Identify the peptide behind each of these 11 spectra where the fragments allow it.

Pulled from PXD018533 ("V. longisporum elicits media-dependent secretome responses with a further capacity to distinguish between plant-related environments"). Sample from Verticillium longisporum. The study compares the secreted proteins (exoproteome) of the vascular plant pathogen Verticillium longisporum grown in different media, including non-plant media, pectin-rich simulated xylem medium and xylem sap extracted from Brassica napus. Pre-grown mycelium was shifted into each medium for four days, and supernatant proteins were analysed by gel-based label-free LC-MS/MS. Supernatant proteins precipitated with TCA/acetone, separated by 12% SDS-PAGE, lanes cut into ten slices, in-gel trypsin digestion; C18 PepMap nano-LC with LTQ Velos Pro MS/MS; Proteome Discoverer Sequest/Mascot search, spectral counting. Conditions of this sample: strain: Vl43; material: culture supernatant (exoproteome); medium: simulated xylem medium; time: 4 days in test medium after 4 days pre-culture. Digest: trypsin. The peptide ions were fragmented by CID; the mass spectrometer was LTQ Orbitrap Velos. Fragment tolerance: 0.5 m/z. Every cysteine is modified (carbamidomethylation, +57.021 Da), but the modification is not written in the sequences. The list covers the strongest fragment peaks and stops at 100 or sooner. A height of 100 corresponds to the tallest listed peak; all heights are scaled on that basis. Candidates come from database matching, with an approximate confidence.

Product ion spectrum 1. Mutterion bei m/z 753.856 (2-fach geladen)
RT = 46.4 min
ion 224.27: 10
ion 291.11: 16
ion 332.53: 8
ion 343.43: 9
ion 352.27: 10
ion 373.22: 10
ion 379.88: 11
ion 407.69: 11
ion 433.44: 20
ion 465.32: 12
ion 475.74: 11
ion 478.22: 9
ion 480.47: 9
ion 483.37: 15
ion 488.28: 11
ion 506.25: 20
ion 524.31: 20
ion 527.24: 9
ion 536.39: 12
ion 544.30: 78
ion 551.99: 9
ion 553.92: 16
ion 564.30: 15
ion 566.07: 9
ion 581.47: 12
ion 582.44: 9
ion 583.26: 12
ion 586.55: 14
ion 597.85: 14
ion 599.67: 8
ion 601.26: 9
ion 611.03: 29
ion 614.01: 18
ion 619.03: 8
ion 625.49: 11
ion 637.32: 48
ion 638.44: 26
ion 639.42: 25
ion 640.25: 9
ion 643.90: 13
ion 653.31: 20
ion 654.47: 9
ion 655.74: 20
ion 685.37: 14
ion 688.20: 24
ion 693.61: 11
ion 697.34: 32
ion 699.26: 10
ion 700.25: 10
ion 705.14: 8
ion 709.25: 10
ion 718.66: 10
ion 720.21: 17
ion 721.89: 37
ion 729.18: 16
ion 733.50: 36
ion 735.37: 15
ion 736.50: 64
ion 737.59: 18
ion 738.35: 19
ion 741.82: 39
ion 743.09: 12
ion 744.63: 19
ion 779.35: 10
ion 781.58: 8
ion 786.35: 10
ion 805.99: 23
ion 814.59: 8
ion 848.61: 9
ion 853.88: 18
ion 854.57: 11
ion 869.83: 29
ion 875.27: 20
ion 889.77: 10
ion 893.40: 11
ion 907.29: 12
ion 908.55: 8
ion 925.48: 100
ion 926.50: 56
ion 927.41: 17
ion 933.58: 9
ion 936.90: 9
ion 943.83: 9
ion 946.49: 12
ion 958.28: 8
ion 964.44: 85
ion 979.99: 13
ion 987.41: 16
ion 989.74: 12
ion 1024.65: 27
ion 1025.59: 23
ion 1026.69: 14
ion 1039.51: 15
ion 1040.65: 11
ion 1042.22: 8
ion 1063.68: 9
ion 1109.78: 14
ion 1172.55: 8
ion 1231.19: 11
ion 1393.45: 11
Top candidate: FGMFVGSQQ[+0.9840]FTTR 90%
Explained intensity: 17%
Cleavages seen: 5 of 12
Residues whose order the peaks leave open: F1-M3, G6-Q8, F10-R13
Matched peaks: 465.32 -> b4-18 | 483.37 -> b4 | 524.31 -> y4 | 564.30 -> b5-18 | 586.55 -> y10^2 | 653.31 -> y5 | 654.47 -> y5+i | 908.55 -> y8-17 | 925.48 -> y8 | 926.50 -> y8+i | 1024.65 -> y9

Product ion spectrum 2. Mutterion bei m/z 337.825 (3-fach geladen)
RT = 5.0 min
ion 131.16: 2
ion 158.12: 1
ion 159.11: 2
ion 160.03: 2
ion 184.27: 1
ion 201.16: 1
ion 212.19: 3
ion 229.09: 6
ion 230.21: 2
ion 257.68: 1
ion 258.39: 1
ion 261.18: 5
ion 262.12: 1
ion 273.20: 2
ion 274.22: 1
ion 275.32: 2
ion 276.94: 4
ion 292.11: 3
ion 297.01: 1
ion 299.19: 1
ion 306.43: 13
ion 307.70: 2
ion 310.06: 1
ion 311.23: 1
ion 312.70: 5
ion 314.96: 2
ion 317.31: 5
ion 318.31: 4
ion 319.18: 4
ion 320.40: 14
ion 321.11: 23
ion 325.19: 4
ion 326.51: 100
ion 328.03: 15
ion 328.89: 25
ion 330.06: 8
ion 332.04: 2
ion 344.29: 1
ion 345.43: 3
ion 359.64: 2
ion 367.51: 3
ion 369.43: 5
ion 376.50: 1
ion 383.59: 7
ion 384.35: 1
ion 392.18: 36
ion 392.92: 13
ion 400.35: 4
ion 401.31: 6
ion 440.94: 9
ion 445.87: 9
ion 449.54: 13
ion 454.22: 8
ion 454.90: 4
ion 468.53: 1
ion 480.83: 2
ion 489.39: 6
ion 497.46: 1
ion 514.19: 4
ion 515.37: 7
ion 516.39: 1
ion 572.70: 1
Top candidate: NNN[+0.9840]GNHVGGK 80%; or NNNGN[+0.9840]HVGGK 5%
Localization is not certain.
Matched peaks for the leading candidate: 212.19 -> b2-17 | 229.09 -> b2 | 261.18 -> y3 | 306.43 -> y6^2 | 326.51 -> b6^2 | 392.18 -> y8^2 | 401.31 -> b4 | 449.54 -> y9^2 | 515.37 -> b5 | 516.39 -> b5+i

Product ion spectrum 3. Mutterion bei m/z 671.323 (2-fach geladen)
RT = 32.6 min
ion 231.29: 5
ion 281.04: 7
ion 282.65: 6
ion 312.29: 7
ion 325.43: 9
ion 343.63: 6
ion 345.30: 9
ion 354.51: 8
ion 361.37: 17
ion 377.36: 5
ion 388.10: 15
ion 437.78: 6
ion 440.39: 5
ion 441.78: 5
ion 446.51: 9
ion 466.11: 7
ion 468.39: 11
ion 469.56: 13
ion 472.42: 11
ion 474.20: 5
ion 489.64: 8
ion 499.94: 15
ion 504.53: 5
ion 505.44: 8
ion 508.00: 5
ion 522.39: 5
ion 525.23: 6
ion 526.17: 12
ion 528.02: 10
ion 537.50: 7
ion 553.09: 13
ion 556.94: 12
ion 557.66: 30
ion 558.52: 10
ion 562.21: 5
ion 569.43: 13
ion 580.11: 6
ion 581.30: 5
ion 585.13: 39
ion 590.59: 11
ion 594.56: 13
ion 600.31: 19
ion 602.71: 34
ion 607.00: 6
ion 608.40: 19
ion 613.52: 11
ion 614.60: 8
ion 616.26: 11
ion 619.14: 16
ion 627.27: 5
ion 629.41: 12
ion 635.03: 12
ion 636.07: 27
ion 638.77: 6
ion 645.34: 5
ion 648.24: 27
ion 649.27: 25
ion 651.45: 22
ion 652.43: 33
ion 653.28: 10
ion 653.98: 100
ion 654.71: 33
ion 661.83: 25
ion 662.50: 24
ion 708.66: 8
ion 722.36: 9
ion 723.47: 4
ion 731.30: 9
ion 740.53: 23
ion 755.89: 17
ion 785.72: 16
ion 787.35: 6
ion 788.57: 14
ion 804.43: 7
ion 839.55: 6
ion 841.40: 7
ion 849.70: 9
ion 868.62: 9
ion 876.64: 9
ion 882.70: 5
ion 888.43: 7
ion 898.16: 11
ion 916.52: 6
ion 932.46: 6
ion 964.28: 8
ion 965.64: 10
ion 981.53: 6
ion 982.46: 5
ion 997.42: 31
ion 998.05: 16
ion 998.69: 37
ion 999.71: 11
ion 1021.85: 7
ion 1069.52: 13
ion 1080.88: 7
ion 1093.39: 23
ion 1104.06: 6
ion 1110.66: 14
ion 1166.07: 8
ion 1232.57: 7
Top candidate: DNNPIN[+0.9840]AQIEGR 60%; or DNN[+0.9840]PINAQIEGR 25%
Localization is not certain.
Matched peaks for the leading candidate: 361.37 -> y3 | 499.94 -> y9^2 | 537.50 -> b5-17 | 556.94 -> y10^2 | 602.71 -> y5 | 651.45 -> b6-18 | 652.43 -> b6-17 | 653.28 -> b6-17+i | 662.50 -> precursor-18^2 | 722.36 -> b7-18 | 740.53 -> b7 | 788.57 -> y7 | 868.62 -> b8 | 998.69 -> y9 | 999.71 -> y9+i | 1110.66 -> b10

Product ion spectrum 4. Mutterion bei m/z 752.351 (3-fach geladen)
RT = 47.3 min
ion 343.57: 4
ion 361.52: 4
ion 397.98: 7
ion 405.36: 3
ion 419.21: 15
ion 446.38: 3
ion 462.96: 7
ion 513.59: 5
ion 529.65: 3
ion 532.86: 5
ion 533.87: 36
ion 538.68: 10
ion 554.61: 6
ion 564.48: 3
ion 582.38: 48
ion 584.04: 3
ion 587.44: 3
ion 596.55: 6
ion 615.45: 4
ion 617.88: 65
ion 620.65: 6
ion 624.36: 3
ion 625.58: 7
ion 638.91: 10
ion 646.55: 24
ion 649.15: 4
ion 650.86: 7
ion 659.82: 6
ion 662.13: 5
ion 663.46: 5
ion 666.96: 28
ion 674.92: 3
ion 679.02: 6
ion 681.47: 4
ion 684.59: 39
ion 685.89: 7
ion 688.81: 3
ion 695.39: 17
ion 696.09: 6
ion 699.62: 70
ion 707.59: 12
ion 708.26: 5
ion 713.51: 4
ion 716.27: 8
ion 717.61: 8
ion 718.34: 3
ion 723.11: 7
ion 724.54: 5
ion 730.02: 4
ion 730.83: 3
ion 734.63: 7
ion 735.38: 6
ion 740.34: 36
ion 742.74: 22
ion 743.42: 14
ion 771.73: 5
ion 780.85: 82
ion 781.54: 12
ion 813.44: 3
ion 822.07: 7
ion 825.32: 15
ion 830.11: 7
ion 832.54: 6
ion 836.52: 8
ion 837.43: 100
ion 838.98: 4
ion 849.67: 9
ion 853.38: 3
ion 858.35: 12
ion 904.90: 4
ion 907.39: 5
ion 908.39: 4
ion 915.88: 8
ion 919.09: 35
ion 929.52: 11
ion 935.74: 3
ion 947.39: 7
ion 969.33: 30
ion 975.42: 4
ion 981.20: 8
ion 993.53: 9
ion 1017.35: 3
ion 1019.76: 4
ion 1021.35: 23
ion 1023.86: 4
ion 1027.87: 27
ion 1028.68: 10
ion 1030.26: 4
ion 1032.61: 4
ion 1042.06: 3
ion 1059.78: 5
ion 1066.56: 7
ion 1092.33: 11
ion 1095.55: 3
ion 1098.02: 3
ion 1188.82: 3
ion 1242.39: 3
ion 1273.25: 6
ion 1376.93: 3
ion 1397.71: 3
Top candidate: AEW[+31.9898]YIYYAPHDDPGGISLR 90%
Explained intensity: 49%
Cleavages seen: 8 of 18
Residues whose order the peaks leave open: A1-E2, A8-P9, D11-R19
Matched peaks: 419.21 -> b3 | 533.87 -> y10^2 | 582.38 -> y11^2 or b4 | 617.88 -> y12^2 | 681.47 -> y7-18 | 695.39 -> b5 | 699.62 -> y13^2 or y7 | 780.85 -> y14^2 | 837.43 -> y15^2 | 858.35 -> b6 | 919.09 -> y16^2 | 929.52 -> y9 | 993.53 -> a7 | 1021.35 -> b7 | 1027.87 -> y17^2 | 1066.56 -> y10 | 1092.33 -> b8 or y18^2 | 1397.71 -> y13

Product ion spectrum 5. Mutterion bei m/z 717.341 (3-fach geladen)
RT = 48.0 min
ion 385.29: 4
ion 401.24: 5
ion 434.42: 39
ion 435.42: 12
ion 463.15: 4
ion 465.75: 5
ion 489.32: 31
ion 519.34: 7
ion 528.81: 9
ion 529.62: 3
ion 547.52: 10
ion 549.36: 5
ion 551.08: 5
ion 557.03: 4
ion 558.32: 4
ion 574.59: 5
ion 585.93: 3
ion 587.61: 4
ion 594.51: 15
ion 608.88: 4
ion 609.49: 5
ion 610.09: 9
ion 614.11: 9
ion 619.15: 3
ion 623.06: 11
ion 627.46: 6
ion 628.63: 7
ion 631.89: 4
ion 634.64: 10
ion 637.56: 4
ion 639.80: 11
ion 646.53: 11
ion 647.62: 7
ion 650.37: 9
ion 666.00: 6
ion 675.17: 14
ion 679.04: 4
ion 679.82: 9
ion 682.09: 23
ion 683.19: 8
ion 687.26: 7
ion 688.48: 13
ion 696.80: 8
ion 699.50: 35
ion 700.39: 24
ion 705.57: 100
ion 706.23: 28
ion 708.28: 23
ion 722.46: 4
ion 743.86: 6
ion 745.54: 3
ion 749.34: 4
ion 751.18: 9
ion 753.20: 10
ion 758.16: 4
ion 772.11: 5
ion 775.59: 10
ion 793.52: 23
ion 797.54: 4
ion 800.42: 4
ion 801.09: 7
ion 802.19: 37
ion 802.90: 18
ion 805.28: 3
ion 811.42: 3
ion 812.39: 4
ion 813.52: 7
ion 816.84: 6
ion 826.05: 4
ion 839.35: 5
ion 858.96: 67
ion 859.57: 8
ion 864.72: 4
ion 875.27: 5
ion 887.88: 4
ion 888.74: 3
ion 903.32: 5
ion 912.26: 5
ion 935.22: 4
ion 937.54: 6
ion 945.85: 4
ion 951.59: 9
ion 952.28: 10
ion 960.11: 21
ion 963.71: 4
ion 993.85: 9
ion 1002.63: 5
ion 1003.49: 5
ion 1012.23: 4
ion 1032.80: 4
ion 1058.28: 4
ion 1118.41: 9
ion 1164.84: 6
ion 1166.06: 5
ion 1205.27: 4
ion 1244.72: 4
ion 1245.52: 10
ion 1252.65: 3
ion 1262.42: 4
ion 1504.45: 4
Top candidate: VNNGN[+0.9840]GPDTM[+15.9949]TSGLEVIWTK 60%; or VNN[+0.9840]GNGPDTM[+15.9949]TSGLEVIWTK 25%; or VN[+0.9840]NGNGPDTM[+15.9949]TSGLEVIWTK 5%
Localization is not certain.
Matched peaks for the leading candidate: 385.29 -> b4 | 434.42 -> y3 | 435.42 -> y3+i | 547.52 -> y4 | 594.51 -> b12-18^2 | 623.06 -> b13-18^2 | 646.53 -> y5 | 688.48 -> b14^2 | 753.20 -> b15^2 | 775.59 -> y6 | 793.52 -> b16-18^2 | 797.54 -> y14^2 | 802.19 -> b16^2 | 826.05 -> y15^2 | 858.96 -> b17^2 | 912.26 -> y17^2 | 952.28 -> b18^2 | 960.11 -> y18-18^2 | 993.85 -> b19-18^2 | 1032.80 -> y9 | 1118.41 -> b11

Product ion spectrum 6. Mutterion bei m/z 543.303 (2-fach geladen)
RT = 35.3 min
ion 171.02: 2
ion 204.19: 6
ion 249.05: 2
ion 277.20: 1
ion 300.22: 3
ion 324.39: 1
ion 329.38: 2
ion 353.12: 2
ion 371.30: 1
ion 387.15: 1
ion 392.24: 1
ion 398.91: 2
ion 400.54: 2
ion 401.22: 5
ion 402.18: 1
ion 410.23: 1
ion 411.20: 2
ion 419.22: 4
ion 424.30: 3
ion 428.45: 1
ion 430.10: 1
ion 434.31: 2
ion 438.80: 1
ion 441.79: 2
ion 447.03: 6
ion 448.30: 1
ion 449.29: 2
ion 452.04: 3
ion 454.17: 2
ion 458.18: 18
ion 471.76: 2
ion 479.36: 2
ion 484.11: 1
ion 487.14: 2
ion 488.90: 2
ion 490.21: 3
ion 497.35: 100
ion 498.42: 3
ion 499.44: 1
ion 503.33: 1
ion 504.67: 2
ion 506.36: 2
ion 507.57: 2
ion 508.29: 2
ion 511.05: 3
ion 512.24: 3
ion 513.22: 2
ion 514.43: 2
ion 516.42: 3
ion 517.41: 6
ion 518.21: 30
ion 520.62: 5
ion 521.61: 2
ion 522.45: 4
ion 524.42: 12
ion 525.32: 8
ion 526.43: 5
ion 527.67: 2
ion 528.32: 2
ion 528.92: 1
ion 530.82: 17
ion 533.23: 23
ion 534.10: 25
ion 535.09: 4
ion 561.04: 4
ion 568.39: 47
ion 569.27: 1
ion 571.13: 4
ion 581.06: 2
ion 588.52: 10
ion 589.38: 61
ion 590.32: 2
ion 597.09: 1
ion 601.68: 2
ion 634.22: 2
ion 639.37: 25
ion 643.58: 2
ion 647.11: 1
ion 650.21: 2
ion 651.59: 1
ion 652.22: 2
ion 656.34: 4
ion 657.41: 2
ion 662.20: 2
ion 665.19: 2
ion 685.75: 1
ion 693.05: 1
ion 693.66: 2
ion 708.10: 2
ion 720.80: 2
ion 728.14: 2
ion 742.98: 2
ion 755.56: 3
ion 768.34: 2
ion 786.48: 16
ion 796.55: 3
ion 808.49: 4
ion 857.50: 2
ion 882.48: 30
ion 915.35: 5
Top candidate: GIQ[+0.9840]FAAPPVGK 99%
Explained intensity: 60%
Cleavages seen: 6 of 10
From protein: Carboxylic ester hydrolase (BN1708_010255, A0A0G4KPQ8)
Taxon: Verticillium longisporum
Residues whose order the peaks leave open: G1-I2, P7-V9, G10-K11
Matched peaks: 204.19 -> y2 | 300.22 -> b3 | 419.22 -> a4 | 458.18 -> y9^2 | 497.35 -> y5 | 498.42 -> y5+i | 518.21 -> b5 | 534.10 -> precursor-18^2 | 568.39 -> y6 | 569.27 -> y6+i | 589.38 -> b6 | 590.32 -> b6+i | 639.37 -> y7 | 786.48 -> y8 | 882.48 -> b9

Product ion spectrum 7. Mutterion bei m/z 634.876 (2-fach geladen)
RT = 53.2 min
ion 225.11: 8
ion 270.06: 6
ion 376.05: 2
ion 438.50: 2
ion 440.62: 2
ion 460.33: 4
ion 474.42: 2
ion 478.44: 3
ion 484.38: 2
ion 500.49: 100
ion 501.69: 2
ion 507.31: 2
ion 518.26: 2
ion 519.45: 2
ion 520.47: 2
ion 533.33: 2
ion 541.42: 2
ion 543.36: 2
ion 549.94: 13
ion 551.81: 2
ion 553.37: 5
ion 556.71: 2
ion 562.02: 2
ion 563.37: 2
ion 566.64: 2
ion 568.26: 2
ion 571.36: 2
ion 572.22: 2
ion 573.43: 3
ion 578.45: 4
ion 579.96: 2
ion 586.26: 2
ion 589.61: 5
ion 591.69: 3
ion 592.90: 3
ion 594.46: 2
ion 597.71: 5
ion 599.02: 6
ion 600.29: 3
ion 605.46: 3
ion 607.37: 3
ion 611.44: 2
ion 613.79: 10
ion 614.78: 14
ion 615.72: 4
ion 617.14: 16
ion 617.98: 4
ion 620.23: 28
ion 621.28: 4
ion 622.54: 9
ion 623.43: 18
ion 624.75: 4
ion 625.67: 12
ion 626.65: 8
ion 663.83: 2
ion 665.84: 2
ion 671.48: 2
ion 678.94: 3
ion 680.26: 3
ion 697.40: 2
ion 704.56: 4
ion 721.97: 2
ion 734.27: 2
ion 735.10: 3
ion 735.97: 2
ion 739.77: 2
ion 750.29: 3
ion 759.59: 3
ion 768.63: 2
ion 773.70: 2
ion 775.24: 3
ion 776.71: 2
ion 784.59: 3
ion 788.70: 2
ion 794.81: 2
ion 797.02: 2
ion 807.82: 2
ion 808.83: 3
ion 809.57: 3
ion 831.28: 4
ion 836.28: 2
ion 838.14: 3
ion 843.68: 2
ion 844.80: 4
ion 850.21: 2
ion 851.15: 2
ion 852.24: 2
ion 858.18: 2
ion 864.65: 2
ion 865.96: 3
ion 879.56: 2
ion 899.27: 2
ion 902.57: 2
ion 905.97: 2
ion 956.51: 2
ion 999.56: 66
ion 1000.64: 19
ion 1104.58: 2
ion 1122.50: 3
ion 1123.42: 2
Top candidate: LGVPADE[+14.0157]LSLIK 85%
Explained intensity: 44%
Cleavages seen: 7 of 11
Residues whose order the peaks leave open: L1-G2, A5-D6, S9-I11
Matched peaks: 270.06 -> b3 | 460.33 -> y4 | 500.49 -> y9^2 | 549.94 -> y10^2 | 553.37 -> b6 | 573.43 -> y5 | 625.67 -> precursor-18^2 | 809.57 -> b8 | 902.57 -> y8 | 999.56 -> y9 | 1000.64 -> y9+i | 1122.50 -> b11 | 1123.42 -> b11+i

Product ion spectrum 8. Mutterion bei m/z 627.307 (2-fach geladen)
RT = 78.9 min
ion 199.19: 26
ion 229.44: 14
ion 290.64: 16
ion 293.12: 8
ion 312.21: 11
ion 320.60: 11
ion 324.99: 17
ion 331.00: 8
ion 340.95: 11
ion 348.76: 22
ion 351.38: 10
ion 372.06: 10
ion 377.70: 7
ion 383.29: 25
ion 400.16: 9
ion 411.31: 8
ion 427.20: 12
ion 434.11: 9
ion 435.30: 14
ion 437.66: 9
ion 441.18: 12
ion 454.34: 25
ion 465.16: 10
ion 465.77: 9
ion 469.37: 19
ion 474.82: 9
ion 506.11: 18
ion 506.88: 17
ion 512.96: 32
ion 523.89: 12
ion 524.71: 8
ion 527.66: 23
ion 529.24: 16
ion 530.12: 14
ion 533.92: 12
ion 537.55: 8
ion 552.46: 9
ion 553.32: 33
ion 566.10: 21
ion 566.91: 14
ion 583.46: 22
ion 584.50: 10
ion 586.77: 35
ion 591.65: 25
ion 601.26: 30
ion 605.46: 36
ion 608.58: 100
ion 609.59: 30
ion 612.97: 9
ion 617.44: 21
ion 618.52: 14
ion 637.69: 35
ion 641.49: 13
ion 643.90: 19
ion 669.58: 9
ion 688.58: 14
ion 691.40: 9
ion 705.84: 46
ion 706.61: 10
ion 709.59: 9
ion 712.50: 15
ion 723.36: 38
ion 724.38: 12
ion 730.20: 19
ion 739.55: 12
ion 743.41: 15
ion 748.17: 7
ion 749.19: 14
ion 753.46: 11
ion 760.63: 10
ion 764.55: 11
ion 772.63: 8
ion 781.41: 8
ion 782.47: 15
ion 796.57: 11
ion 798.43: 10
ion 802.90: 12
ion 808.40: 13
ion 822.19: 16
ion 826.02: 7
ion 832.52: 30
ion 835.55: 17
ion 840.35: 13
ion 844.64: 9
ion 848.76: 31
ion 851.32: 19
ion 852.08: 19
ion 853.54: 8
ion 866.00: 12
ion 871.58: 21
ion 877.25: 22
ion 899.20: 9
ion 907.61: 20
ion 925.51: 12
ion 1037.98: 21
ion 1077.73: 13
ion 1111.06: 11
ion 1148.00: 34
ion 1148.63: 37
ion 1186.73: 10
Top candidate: DN[-17.0265]GLFSLFSLAS 70%
Matched peaks: 383.29 -> b4 | 617.44 -> b6 | 637.69 -> y6 | 712.50 -> b7-18 | 871.58 -> y8 | 1077.73 -> b10 | 1148.63 -> b11

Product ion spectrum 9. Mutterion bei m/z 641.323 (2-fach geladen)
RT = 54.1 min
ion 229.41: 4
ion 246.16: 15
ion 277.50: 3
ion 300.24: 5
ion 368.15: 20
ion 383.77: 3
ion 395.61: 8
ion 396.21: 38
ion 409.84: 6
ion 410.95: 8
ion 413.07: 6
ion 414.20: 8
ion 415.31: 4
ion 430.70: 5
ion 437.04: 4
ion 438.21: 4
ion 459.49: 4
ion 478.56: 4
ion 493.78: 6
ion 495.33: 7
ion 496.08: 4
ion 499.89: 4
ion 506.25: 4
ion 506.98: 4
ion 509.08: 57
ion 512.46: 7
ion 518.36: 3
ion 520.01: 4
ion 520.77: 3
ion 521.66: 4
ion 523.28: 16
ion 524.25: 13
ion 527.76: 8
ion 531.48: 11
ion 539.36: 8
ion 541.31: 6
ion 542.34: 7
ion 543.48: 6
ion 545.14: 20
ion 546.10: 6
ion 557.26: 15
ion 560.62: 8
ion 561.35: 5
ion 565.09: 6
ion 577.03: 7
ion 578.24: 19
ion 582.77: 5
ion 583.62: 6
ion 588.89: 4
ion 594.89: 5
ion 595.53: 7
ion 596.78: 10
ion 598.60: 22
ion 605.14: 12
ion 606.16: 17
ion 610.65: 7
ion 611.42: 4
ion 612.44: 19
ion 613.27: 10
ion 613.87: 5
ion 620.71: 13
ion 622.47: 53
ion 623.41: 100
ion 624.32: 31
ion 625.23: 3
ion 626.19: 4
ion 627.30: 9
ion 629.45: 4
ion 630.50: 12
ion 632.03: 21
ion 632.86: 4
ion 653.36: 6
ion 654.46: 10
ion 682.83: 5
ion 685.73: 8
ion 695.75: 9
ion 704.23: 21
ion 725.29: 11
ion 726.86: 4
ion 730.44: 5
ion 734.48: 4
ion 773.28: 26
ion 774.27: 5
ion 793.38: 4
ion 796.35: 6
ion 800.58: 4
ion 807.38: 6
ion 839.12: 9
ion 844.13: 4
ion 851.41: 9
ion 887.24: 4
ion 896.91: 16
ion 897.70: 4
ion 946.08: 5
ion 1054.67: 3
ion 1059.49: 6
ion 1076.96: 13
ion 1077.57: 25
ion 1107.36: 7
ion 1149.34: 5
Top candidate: VVDTAAFM[+15.9949]LIDA 80%
Matched peaks: 557.26 -> b6 | 578.24 -> y5 | 704.23 -> b7 | 725.29 -> y6 | 796.35 -> y7 | 851.41 -> b8 | 1059.49 -> b10-18 | 1077.57 -> b10

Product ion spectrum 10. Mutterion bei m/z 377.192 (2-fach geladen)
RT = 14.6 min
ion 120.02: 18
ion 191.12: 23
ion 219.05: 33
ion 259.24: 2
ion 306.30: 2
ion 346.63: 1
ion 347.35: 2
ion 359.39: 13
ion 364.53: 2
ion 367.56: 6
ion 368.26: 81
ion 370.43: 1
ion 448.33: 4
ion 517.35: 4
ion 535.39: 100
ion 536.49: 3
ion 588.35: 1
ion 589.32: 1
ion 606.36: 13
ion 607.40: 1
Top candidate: FASTGE[+14.0157]K 85%
Explained intensity: 85%
Cleavages seen: 5 of 6
Residues whose order the peaks leave open: G5-E6
Matched peaks: 191.12 -> a2 | 219.05 -> b2 | 306.30 -> b3 | 347.35 -> y3 | 368.26 -> precursor-18^2 | 448.33 -> y4 | 517.35 -> y5-18 | 535.39 -> y5 | 536.49 -> y5+i | 606.36 -> y6 | 607.40 -> b6

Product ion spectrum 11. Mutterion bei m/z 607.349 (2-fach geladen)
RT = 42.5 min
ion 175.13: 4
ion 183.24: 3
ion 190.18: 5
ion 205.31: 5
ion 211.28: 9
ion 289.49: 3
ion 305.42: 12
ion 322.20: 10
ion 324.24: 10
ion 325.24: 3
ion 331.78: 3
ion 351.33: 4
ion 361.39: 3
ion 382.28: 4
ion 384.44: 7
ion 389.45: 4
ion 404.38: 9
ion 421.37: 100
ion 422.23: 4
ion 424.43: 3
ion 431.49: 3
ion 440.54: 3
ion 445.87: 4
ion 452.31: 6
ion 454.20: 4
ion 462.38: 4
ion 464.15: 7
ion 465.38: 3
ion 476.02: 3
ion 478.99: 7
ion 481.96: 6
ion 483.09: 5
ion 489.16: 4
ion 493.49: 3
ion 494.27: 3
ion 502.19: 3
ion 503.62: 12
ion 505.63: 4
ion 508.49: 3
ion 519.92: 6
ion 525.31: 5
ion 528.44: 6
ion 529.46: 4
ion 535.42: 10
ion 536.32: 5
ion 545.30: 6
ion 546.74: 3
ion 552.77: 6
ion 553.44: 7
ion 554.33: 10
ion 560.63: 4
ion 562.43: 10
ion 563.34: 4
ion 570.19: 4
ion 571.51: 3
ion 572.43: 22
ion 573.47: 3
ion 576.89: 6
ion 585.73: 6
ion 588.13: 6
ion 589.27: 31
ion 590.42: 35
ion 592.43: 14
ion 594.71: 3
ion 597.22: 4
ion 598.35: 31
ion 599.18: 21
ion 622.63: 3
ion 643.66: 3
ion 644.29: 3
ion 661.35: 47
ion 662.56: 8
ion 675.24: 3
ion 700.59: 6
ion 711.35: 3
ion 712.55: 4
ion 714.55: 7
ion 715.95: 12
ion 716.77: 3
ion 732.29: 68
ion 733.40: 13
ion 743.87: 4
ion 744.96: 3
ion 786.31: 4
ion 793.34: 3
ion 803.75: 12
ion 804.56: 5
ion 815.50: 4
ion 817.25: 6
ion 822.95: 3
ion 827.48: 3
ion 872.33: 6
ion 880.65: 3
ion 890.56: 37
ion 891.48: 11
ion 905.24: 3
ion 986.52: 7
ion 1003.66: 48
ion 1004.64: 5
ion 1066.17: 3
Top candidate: PILSAAGTNTIR 99%
Explained intensity: 39%
Cleavages seen: 8 of 11
Residues whose order the peaks leave open: P1-I2, G7-T8, T10-I11
Matched peaks: 175.13 -> y1 | 183.24 -> a2 | 211.28 -> b2 | 324.24 -> b3 | 389.45 -> y3 | 503.62 -> y4 | 535.42 -> b6-18 | 553.44 -> b6 | 592.43 -> b7-18 | 598.35 -> precursor-18^2 | 661.35 -> y6 | 711.35 -> b8 | 714.55 -> y7-18 | 732.29 -> y7 | 733.40 -> y7+i | 803.75 -> y8 | 804.56 -> y8+i | 890.56 -> y9 | 891.48 -> y9+i | 1003.66 -> y10 | 1004.64 -> y10+i